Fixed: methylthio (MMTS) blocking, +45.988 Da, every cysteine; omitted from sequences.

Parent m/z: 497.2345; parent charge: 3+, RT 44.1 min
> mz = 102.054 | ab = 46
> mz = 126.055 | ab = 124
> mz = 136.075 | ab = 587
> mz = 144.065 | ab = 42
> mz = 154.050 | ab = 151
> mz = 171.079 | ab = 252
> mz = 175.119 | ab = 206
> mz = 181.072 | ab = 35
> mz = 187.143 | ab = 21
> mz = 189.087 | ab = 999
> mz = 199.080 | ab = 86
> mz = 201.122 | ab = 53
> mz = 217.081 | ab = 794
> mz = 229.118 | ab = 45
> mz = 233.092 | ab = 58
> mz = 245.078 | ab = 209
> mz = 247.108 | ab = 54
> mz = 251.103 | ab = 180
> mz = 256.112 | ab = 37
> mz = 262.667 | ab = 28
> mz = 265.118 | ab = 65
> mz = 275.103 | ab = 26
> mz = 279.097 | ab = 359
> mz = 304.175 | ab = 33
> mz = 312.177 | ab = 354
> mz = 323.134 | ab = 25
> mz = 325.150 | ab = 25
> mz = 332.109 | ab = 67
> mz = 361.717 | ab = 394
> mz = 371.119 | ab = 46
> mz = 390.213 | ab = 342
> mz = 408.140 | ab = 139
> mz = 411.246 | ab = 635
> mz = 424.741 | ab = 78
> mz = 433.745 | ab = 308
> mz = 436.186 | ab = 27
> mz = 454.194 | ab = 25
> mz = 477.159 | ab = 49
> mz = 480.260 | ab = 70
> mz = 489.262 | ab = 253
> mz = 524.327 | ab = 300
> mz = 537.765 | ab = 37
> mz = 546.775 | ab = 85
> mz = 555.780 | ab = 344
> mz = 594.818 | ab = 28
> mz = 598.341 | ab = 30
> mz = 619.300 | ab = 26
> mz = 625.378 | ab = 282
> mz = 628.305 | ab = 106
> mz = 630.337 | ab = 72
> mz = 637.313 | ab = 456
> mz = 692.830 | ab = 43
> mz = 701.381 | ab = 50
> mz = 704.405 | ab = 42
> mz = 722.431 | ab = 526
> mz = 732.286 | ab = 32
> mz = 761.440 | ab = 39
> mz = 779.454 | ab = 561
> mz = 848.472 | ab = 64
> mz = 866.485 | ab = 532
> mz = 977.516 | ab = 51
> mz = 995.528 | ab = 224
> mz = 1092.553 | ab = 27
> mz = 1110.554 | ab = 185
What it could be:
- SEYDESGPTIVHR, probability 99%
Chemical formula: C63H96N18O24
Monoisotopic mass: 1488.6845 Da
Intensity explained: 83%
Backbone bonds with an ion: 11 of 12
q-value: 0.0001
Residues the ladder does not order: S1-E2
Assigned peaks: y1 at 175.119; y2 at 312.177; y3 at 411.246; y4 at 524.327; y4(2+) at 262.667; y5 at 625.378; y6 at 722.431; y6(2+) at 361.717; y7 at 779.454; y8 at 866.485; y8(2+) at 433.745; y9 at 995.528; y10 at 1110.554; y10(2+) at 555.780; y11(2+) at 637.313; b2 at 217.081; y7-H2O at 761.440; y8-H2O at 848.472; y8-H2O(2+) at 424.741; y9-H2O at 977.516; y9-H2O(2+) at 489.262; y10-H2O at 1092.553; y10-H2O(2+) at 546.775; y11-H2O(2+) at 628.305; y12-H2O(2+) at 692.830; b4-H2O at 477.159; a2 at 189.087; internal DE at 245.078; internal YD-CO at 251.103; internal YD at 279.097; internal DES at 332.109; internal EYD at 408.140; immonium E at 102.054; immonium Y at 136.075

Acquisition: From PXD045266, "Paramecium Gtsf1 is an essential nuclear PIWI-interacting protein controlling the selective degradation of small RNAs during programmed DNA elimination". The sample is from Paramecium triaurelia. Conditions of this sample: strain: 51; material: whole cells; time: about 1.5 h before onset of autogamy; extract: anti-FLAG immunoprecipitation. The proteins had been digested by trypsin. The instrument in this experiment was LTQ Orbitrap Elite.